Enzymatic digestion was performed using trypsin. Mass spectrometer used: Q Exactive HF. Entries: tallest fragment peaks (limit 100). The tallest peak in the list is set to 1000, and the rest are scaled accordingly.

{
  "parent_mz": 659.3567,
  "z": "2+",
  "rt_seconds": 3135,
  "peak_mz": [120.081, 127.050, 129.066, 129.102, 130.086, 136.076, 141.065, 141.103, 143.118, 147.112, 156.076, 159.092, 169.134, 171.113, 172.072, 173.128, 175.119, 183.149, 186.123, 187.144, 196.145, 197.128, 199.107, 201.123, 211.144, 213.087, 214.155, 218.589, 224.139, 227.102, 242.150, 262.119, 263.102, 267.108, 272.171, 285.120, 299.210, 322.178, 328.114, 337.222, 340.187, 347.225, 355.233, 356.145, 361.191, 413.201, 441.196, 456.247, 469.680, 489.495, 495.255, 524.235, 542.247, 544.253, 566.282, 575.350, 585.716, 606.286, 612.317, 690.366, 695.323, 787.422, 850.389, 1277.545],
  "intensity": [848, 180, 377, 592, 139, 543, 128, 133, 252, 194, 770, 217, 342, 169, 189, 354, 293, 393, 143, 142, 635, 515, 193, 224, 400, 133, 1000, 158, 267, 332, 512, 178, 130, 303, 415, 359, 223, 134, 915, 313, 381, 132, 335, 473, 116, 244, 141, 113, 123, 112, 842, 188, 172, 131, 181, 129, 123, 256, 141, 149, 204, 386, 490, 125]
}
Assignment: QILLPEEPIEH (0.99)
Share of listed intensity explained: 34%
Bonds covered: 6 of 10
Neutral mass: 1316.699 Da
Specificity: one end was not made by the enzyme
Stretches of unproven order: Q1-I2, P5-E7, P8-I9
Peak identities: {"a2": 214.16, "y4": 495.26, "y1": 156.08, "b2": 242.15, "y7": 850.39, "int. PEE": 356.15, "int. LPE": 340.19, "y2": 285.12, "b3": 355.23, "b3-H2O": 337.22, "y2-H2O": 267.11, "b2-H2O": 224.14, "y5-H2O": 606.29, "int. PEEPIE": 695.32, "int. PEEPI": 566.28}